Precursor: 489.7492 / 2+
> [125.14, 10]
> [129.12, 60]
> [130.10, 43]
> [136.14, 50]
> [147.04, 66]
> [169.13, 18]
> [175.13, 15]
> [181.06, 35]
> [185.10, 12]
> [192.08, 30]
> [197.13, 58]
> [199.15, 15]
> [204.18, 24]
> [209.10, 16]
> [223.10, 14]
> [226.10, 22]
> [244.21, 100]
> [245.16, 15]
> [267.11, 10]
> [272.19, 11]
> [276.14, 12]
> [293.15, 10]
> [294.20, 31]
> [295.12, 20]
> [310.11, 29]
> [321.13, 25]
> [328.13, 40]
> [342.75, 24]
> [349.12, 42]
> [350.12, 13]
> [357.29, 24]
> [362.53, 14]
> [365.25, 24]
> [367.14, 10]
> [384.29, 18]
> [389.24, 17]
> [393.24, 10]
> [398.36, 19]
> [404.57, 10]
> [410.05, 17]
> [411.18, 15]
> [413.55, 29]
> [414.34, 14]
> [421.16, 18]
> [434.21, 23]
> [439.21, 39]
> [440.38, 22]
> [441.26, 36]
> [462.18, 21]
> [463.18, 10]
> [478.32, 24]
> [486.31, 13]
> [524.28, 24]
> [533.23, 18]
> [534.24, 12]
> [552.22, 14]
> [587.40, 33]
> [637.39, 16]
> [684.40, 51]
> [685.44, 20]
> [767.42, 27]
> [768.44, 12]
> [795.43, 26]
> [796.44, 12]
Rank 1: IT[Phospho]PTELPK 99%
Formula: C41H72N9O16P | Explained intensity: 38% | Cleavages seen: 6 of 7 | Taxon: Mus musculus | Precursor neutral mass: 977.484 Da | Stretches of unproven order: I1-T2
Annotation:
y1-H2O: 129.12
y1: 147.04
b2-H3PO4: 197.13
y2: 244.21
a2: 267.11
b3-H3PO4: 294.20
b2: 295.12
y6^2+: 342.75
y3: 357.29
y4: 486.31
b5-H3PO4: 524.28
y5: 587.40
b6-H3PO4: 637.39
y6: 684.40
y6 isotope: 685.44
y7-H3PO4: 767.42
y7-H3PO4 isotope: 768.44

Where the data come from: The biological source of the sample is Mus musculus. The measurements were made on Orbitrap Fusion Lumos. The fragment scans are low resolution (about ±0.5 m/z).